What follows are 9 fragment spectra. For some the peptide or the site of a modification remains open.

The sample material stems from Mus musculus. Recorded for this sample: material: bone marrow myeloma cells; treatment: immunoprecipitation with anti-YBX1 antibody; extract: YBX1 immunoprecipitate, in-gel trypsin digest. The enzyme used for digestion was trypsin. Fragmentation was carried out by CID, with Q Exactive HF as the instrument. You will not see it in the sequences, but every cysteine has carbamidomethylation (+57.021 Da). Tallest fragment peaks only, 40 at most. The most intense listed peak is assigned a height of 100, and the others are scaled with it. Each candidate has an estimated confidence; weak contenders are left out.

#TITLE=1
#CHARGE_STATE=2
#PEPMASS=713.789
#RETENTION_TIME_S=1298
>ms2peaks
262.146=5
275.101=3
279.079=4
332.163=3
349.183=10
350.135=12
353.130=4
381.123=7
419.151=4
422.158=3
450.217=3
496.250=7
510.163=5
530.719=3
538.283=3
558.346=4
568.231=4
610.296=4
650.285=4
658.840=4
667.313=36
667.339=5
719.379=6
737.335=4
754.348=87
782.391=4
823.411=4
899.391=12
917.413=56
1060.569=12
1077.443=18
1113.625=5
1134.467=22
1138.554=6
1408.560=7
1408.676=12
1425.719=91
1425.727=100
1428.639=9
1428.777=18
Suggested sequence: (+42.01)-SYGCYSGNFSSR (prob. 0.99)
Bond coverage: 8 of 11 | From protein: Keratin-associated protein (Krtap13-1, Q8K198)
Fragment ions: b2-H2O at 275.101, y3 at 349.183, b3 at 350.135, int. YGC at 381.123, y4 at 496.250, b4 at 510.163, y5 at 610.296, y6-NH3 at 650.285, y6 at 667.313, y7 at 754.348, y8-H2O at 899.391, y8 at 917.413, y9 at 1077.443, y10 at 1134.467

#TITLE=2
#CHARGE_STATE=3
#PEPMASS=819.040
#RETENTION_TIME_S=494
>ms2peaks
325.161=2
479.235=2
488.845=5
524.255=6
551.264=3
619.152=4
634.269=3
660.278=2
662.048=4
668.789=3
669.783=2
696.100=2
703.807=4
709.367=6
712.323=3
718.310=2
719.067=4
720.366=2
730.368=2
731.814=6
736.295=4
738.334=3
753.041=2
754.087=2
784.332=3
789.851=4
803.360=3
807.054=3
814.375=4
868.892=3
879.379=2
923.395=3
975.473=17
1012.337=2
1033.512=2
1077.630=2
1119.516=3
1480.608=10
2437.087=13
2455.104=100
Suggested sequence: EKEHPAGGASGEDASGPGTQSETAGK (prob. 0.60)
Fragment ions: y10-H2O++ at 479.235, b4 at 524.255, y12-H2O++ at 551.264, b14-NH3++ at 660.278, b14++ at 668.789, b15-NH3++ at 703.807, y7 at 720.366, b16-H2O++ at 731.814, y17++ at 789.851, b20-H2O++ at 923.395, y10 at 975.473, y12 at 1119.516, b16 at 1480.608, p at 2455.104

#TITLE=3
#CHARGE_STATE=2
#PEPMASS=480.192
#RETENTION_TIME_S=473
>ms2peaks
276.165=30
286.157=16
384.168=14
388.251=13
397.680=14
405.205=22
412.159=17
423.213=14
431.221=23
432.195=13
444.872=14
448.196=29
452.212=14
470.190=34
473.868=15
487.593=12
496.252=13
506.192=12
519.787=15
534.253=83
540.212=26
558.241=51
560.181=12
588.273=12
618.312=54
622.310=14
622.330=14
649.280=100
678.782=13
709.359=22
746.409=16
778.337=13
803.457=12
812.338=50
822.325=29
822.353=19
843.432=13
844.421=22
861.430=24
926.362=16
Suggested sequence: M(+15.99)YDEETR (prob. 0.99)
Bond coverage: 5 of 6
Fragment ions: y2 at 276.165, y3 at 405.205, y4 at 534.253, y5 at 649.280, y6 at 812.338

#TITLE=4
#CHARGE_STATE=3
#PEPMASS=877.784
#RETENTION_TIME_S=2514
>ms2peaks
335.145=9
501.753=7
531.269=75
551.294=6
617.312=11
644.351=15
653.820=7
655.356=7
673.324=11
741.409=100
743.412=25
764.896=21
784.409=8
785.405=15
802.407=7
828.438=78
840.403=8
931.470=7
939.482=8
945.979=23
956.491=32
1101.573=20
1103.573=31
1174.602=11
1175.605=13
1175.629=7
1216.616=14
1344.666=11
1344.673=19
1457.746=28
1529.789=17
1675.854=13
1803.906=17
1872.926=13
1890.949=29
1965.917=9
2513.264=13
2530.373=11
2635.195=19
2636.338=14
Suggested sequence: GLIHAYEFAVDQLAFQSPLPVCR (prob. 0.99)
Bond coverage: 15 of 22 | From protein: F-box/WD repeat-containing protein 8 (Fbxw8, Q8BIA4)
Fragment ions: y2 at 335.145, b9++ at 501.753, y4 at 531.269, b10++ at 551.294, y5 at 644.351, b6 at 655.356, y6 at 741.409, b14++ at 764.896, b7 at 784.409, y7 at 828.438, b8 at 931.470, y8-NH3 at 939.482, b17++ at 945.979, y8 at 956.491, b10 at 1101.573, y9 at 1103.573, y10 at 1174.602, y10 M+1 at 1175.605, b11 at 1216.616, b12 at 1344.666, b13 at 1457.746, b15 at 1675.854, b16 at 1803.906, b17-H2O at 1872.926, b17 at 1890.949

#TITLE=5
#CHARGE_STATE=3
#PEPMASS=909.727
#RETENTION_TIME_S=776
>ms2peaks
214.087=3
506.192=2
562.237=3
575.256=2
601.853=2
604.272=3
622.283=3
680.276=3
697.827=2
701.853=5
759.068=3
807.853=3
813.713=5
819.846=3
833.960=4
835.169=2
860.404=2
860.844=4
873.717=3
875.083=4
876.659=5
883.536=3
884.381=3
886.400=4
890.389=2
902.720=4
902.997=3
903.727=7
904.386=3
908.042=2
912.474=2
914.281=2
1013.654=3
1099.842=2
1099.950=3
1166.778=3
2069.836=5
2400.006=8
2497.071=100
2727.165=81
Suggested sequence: ETPPSQDQSGSPSSHEDTSDSGPELR (prob. 0.60)
Fragment ions: b6-H2O at 622.283, y8 at 860.404, p-H2O+++ at 903.727, y21-NH3++ at 1099.950, b20 at 2069.836, y23 at 2400.006, y24 at 2497.071, p at 2727.165

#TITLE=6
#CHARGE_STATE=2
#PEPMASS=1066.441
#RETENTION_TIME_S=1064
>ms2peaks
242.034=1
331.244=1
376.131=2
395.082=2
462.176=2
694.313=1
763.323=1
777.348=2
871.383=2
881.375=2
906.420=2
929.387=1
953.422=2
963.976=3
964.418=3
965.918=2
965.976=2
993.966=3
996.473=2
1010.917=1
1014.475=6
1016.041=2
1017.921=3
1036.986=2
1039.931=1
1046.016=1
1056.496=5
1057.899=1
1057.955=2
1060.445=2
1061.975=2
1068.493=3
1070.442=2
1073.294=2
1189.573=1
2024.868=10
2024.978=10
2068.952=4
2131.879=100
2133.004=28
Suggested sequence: NCTGGNCDGSLSYGNEDAIK (prob. 0.60)
Fragment ions: b3 at 376.131, y18++ at 929.387, y9 at 996.473, p at 2131.879

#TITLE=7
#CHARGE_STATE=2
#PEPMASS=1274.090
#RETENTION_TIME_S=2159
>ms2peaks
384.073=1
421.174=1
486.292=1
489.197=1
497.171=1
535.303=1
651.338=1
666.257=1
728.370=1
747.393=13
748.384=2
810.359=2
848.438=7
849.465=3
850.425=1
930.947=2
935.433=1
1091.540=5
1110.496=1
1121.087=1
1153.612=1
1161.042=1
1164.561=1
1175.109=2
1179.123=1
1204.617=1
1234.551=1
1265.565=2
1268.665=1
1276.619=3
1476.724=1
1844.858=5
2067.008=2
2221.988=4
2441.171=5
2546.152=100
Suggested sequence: EVVFNCYCGDVIGWTPDSSTIK (prob. 0.90)
Bond coverage: 6 of 21 | From protein: Signal-induced proliferation-associated 1-like protein 3 (Sipa1l3, G3X9J0)
Fragment ions: y5 at 535.303, y7 at 747.393, y8 at 848.438, y10 at 1091.540, y19++ at 1110.496, y11 at 1204.617, p-NH3++ at 1265.565

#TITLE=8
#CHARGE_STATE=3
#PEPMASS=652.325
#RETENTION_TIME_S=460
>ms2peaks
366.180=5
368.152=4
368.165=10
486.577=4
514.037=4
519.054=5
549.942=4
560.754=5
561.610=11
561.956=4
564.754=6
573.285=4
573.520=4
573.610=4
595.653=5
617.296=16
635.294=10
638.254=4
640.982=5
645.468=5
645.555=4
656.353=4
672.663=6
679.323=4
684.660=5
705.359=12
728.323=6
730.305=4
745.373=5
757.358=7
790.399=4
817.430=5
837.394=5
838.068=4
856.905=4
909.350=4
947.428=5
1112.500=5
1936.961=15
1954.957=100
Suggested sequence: KPTRPAAASQDSQAADGAGR (prob. 0.60)
Fragment ions: y7 at 617.296, b14++ at 705.359, y8-NH3 at 728.323, y8 at 745.373, y18-NH3++ at 856.905, y10 at 947.428, p at 1954.957

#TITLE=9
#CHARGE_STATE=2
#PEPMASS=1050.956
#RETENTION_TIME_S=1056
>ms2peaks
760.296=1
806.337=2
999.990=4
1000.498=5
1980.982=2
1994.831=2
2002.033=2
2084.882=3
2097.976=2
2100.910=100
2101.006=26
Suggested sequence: NQDECIVALHDCNGDVNK (prob. 0.60)
Fragment ions: b6 at 760.296, y7 at 806.337, p at 2100.910